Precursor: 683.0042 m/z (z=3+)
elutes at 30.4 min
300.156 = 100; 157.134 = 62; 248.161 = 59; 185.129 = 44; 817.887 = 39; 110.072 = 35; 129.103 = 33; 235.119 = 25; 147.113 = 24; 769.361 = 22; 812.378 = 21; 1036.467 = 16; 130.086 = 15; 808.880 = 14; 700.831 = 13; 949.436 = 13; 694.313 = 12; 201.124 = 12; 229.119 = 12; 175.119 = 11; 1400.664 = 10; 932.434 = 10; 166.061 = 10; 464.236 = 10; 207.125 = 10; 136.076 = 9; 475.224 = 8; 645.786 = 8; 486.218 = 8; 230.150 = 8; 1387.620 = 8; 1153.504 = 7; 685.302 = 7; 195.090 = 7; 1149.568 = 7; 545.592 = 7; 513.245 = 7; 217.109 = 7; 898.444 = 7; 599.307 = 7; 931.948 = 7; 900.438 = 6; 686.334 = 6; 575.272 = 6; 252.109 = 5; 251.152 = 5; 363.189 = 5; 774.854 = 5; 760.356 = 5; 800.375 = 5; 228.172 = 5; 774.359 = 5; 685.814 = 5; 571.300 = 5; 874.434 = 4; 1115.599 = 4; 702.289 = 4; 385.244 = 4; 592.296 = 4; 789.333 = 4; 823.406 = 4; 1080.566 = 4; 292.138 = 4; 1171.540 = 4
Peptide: ALDLPHGGHLSHGYQTDTK
Confidence: high, 99%
Modified residues: none; Chemical formula: C89H135N27O29; Monoisotopic mass: 2045.9919 Da; Precursor mass error: -0.6 ppm; Termini: one end was not made by the enzyme
Marked peaks:
y1: 147.11
y2: 248.16
y3: 363.19
y4: 464.24
y5: 592.30
y7: 812.38
y8: 949.44
y8++: 475.22
y9: 1036.47
y10: 1149.57
y10++: 575.27
y13: 1400.66
y13++: 700.83
y14++: 769.36
y15++: 817.89
y16++: 874.43
y17++: 931.95
b2: 185.13
b3: 300.16
b9: 898.44
b17++: 900.44
y1-H2O: 129.10
y1-NH3: 130.09
y2-H2O: 230.15
y14-H2O++: 760.36
y15-H2O++: 808.88
b11-H2O: 1080.57
a2: 157.13
HG internal: 195.09
LS internal: 201.12
PH-CO internal: 207.13
LD internal: 229.12
PH internal: 235.12
HL internal: 251.15
HGG internal: 252.11
PHGGH internal: 486.22
PHGGHL internal: 599.31
imm. H: 110.07
imm. Y: 136.08

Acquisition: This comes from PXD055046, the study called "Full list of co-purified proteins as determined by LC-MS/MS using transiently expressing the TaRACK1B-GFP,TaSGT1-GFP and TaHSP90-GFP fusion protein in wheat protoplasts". Species: Triticum aestivum. Protoplasts harvested 16 h after transfection, lysed, immunoprecipitated on beads, glycine elution; SDS lysis, overnight trypsin digestion, C18 desalting; nanoLC (Easy nLC) Q Exactive LC-MS/MS, data-dependent acquisition. Sample conditions: material: protoplasts; genotype: transient expression of TaSGT1-GFP; treatment: bait TaSGT1-GFP; time: 16 h after transfection; extract: immunoprecipitation eluate. Enzymatic digestion was performed using trypsin. How were the ions fragmented? By HCD.